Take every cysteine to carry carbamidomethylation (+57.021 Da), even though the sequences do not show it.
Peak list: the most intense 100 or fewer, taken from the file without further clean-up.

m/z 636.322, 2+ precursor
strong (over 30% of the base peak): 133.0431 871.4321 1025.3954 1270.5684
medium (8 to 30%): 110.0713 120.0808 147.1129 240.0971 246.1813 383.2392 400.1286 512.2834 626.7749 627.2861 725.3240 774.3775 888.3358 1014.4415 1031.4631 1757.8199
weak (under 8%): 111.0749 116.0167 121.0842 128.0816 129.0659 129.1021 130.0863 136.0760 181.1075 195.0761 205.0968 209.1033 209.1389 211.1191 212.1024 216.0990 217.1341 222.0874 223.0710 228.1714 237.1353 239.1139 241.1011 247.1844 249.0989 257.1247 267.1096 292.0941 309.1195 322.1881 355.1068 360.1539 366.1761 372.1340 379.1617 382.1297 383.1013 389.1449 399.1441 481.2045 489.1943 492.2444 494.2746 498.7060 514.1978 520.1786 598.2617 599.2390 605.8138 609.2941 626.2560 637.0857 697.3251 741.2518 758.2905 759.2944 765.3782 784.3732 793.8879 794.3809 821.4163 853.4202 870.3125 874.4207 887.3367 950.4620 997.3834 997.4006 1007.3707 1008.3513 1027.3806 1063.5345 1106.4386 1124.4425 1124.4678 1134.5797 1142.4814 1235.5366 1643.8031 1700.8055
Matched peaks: no ion series assigned
Leading candidate: unknown

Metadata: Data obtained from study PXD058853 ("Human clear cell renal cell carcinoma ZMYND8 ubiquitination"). Sample: Homo sapiens. Protease used: trypsin. Mass spectrometer used: LTQ Orbitrap Elite. The software merged each recognised isotope cluster into one peak at charge 1.